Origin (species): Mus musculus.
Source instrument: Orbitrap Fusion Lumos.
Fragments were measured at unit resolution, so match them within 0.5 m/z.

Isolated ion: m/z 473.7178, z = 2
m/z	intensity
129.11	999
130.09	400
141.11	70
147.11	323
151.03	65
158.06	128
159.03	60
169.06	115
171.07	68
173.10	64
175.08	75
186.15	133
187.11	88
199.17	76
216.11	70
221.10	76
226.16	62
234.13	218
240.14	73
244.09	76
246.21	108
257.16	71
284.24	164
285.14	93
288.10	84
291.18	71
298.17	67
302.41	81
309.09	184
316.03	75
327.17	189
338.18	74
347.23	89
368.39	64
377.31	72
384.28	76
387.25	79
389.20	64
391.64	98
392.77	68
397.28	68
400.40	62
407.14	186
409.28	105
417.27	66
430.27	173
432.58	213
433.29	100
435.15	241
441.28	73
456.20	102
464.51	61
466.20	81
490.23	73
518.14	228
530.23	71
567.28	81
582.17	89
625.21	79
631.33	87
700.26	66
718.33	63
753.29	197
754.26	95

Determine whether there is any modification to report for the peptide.
Yes. Modification(s): oxidation on M5.

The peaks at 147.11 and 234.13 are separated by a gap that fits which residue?
The gap amounts to 87.02; the matching residue is serine (S) at residue mass 87.03.

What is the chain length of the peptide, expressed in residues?
Length: 8 residues.

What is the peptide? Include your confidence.
EGEHM[Oxidation]LSK [0.99]

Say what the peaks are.
147.11 (y1), 234.13 (y2), 347.23 (y3), 631.33 (y5), 409.28 (y7^2), 316.03 (b3), 129.11 (y1-H2O), 216.11 (y2-H2O), 169.06 (b2-H2O), 298.17 (b3-H2O), 435.15 (b4-H2O), 582.17 (b5-H2O), 288.10 (a3)

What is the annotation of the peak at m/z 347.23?
mz=347.23; ion=y3; description=the last 3 residues (LSK), charge 1+

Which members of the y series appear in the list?
y1, y2, y3, y5 and y7.